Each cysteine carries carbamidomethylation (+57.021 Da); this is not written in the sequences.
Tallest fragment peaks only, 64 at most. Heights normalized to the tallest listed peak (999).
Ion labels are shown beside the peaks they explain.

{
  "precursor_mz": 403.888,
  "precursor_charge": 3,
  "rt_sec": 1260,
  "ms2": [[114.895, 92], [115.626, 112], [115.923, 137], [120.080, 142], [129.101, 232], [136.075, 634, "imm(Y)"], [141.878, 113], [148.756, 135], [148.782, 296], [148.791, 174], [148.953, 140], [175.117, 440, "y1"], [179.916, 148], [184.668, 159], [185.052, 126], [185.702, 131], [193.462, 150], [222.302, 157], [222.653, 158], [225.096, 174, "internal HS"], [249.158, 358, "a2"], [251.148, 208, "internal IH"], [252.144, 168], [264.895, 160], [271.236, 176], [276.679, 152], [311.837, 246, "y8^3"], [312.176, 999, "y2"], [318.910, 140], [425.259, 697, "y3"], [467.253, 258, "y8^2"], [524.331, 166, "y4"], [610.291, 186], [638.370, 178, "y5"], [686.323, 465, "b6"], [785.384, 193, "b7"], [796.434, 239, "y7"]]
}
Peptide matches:
1. YIHSANVLHR	high
Monoisotopic mass: 1208.6414 Da | Share of listed intensity explained: 59% | Bonds covered: 7 of 9 | Observed mass: 1208.642 Da

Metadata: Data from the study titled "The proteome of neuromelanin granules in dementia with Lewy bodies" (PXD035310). Sample organism: Homo sapiens. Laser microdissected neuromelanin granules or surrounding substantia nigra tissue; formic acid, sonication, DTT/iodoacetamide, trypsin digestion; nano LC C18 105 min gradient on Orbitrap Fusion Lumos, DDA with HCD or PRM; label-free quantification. Enzyme: trypsin. Precursors were fragmented using HCD; instrument: Orbitrap Fusion Lumos.